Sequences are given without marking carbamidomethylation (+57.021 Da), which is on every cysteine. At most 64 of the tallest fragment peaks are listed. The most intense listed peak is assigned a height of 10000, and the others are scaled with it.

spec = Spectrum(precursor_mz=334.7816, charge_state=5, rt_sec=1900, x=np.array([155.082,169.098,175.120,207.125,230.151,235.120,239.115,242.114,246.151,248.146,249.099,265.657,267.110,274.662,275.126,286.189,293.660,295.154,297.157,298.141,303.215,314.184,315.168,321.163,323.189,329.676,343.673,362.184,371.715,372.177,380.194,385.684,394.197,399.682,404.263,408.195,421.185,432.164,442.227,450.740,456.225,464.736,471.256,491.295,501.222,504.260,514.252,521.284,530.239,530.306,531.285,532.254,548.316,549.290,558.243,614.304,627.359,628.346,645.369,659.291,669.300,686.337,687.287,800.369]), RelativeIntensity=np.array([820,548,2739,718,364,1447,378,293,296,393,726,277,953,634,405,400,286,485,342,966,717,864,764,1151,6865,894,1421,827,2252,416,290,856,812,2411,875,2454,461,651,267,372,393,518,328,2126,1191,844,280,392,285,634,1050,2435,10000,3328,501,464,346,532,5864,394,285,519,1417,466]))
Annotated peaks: 175.120 (y1 +R), 303.215 (y2 +K), 404.263 (y3 +T), 491.295 (y4 +S), 246.151 (y4²⁺), 548.316 (y5 +G), 274.662 (y5²⁺), 645.369 (y6 +P), 323.189 (y6²⁺), 371.715 (y7²⁺ +P), 248.146 (y7³⁺), 315.168 (b3 +KGE), 686.337 (b6 +PHH), 343.673 (b6²⁺), 408.195 (b7²⁺ +E), 464.736 (b8²⁺ +L), 286.189 (y2-NH3), 530.306 (y5-H2O), 531.285 (y5-NH3), 265.657 (y5-H2O²⁺), 627.359 (y6-H2O), 628.346 (y6-NH3), 314.184 (y6-H2O²⁺), 169.098 (b2-NH3), 297.157 (b3-H2O), 298.141 (b3-NH3), 532.254 (b5-NH3), 399.682 (b7-NH3²⁺), 456.225 (b8-NH3²⁺), 504.260 (b9-H2O²⁺), 155.082 (internal PG), 207.125 (internal PH-CO), 230.151 (internal TK), 235.120 (internal PH), 239.115 (internal HE-CO), 242.114 (internal PGS), 249.099 (internal HE-H2O), 267.110 (internal HE), 275.126 (internal HH), 362.184 (internal HEL-H2O), 372.177 (internal PHH), 380.194 (internal HEL), 421.185 (internal GEPH), 471.256 (internal PGSTK), 501.222 (internal EPHH), 614.304 (internal PHHEL)
Top hit: KGEPHHELPPGSTKR 0.99
Modified residues: none
Molecular formula: C72H116N24O22
Precursor error: +1.2 ppm
Intensity explained: 82%
Bonds covered: 10 of 14
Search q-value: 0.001
Protein: Cellular tumor antigen p53 (TP53, P04637)
Protein positions: 292-306
Protein's organism: Homo sapiens
Precursor neutral mass: 1668.872 Da

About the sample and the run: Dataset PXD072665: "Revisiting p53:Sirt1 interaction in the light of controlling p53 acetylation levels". Origin (species): Homo sapiens. Recombinant proteins cross-linked with DSBU (50-fold excess, 4 °C, 60 min) or incubated with NAD+; digested with trypsin/AspN or ArgC; nano-LC C18 120 min gradient; timsTOF Pro DDA-PASEF. Conditions of this sample: material: recombinant acetylated p53 with Sirt1; genotype: p53 wild type (tetrameric), acetylated by p300; treatment: Sirt1 deacetylation with NAD+; time: 0 min after Sirt1 addition; extract: ArgC digest. For digestion, trypsin was used. Peptides were fragmented with HCD.